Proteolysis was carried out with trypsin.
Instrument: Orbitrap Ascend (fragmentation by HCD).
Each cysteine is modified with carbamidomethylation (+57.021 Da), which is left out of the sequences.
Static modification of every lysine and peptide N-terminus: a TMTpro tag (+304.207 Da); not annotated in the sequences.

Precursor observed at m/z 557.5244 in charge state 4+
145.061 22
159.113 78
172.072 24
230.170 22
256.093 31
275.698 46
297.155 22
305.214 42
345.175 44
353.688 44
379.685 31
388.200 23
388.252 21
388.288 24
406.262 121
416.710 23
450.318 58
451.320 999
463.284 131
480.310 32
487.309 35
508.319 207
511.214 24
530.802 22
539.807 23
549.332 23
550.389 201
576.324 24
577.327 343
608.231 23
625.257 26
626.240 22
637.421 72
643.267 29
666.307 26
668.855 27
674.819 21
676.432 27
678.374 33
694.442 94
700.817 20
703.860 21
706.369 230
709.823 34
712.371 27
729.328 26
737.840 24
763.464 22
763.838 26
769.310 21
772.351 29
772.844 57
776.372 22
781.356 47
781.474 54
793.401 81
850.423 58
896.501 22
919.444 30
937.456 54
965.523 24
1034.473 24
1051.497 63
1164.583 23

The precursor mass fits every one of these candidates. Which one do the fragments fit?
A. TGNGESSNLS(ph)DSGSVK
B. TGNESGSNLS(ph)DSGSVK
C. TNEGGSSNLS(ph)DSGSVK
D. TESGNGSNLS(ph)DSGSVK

Best fit: B

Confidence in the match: 99%
Peaks accounted for: 451.320 y1, 577.327 b3, 706.369 b4, 550.389 y2, 463.284 b2, 406.262 b1, 694.442 y4, 793.401 b5, 637.421 y3, 1051.497 b8, 850.423 b6, 781.474 y5, 937.456 b7, 275.698 y2++, 305.214 cleaved tag, 678.374 a4, 919.444 b7-H2O, 668.855 y11-H3PO4++, 712.371 y12-H3PO4++, 676.432 y4-H2O, 1034.473 b8-NH3, 172.072 int(GN), 965.523 y7-H3PO4, 549.332 a3, 1164.583 b9, 539.807 y8-H3PO4++, 776.372 b5-NH3, 145.061 int(SG), 896.501 y6, 763.464 y5-H2O